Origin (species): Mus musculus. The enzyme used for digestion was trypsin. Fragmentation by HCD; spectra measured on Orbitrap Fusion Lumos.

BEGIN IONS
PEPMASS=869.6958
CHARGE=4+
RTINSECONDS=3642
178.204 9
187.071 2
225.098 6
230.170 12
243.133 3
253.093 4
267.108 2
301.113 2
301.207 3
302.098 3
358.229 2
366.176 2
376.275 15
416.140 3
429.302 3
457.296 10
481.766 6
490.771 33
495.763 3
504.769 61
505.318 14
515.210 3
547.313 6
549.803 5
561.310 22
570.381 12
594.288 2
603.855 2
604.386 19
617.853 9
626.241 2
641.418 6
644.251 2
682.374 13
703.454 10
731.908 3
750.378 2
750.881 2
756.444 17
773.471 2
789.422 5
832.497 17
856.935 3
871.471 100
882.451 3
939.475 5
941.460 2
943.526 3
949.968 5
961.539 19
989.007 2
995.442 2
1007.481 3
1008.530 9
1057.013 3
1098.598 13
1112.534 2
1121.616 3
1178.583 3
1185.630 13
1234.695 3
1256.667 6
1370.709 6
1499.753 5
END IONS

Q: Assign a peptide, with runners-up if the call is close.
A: (tmt)-AGVLADDHLIEVN(deam)GENVENASHEEVVEK(tmt) (prob. 99%)

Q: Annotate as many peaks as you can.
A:
187.071,internal AD
225.098,internal SH
230.170,tag ion
243.133,internal IE
253.093,internal DH
267.108,internal HE
301.113,internal GEN
301.207,b1
302.098,internal ADD
358.229,b2
366.176,internal DHL
376.275,y1
416.140,internal N(deam)GEN
429.302,a3
457.296,b3
495.763,b8-H2O 2+
504.769,b8 2+
505.318,y2
549.803,y7 2+
561.310,b9 2+
570.381,b4
604.386,y3
617.853,b10 2+
641.418,b5
682.374,b11 2+
703.454,y4
731.908,b12 2+
750.378,y11 2+
750.881,y11 2+ M+1
756.444,b6
789.422,b13 2+
832.497,y5
856.935,y13 2+
871.471,b7
882.451,b15 2+
939.475,b16 2+
941.460,y15-NH3 2+
943.526,y6-H2O
949.968,y15 2+
961.539,y6
989.007,b17 2+
1007.481,y16 2+
1008.530,b8
1057.013,y17 2+
1098.598,y7
1112.534,y18-H2O 2+
1121.616,b9
1185.630,y8
1234.695,b10
1256.667,y9
1370.709,y10
1499.753,y11

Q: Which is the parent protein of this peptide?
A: Na(+)/H(+) exchange regulatory cofactor NHE-RF3 (Pdzk1, Q9JIL4), residues 172 to 199.